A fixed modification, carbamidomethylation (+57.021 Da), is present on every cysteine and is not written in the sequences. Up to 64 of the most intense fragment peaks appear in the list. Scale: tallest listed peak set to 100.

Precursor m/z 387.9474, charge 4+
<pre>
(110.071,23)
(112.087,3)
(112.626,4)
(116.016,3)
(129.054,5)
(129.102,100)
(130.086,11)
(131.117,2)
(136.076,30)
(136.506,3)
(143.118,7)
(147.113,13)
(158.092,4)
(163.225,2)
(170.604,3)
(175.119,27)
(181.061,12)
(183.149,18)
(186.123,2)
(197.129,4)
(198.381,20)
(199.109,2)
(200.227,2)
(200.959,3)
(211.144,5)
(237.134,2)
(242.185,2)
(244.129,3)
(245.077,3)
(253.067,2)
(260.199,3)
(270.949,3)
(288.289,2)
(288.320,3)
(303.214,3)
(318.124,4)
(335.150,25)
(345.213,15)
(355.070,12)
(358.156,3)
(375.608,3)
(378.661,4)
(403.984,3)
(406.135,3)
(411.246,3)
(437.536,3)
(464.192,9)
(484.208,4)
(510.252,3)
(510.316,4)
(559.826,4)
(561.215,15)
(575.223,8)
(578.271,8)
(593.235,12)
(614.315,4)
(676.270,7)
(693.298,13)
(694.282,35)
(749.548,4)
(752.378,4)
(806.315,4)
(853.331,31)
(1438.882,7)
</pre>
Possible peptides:
1. LKDEQIKTEECR - 99%
Elemental formula: C63H109N19O24S | Calculated monoisotopic mass: 1547.7614 Da | Precursor error: -0.6 ppm | Bond coverage: 7 of 11 | Organism: Schistosoma mansoni | Measured neutral mass: 1547.760 Da | Order taken from the database: L1-K2, D3-Q5, I6-K7
Identified fragments:
y1	175.119
y2	335.150
y3	464.192
y4	593.235
y5	694.282
b2	242.185
b5	614.315
y1-NH3	158.092
y2-NH3	318.124
y4-H2O	575.223
y5-H2O	676.270
R-NH3 immonium	112.087

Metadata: Material from Schistosoma mansoni was analysed. Sample details: material: esophageal fragment; time: adult, 45 days after mouse infection. The proteins had been digested by trypsin.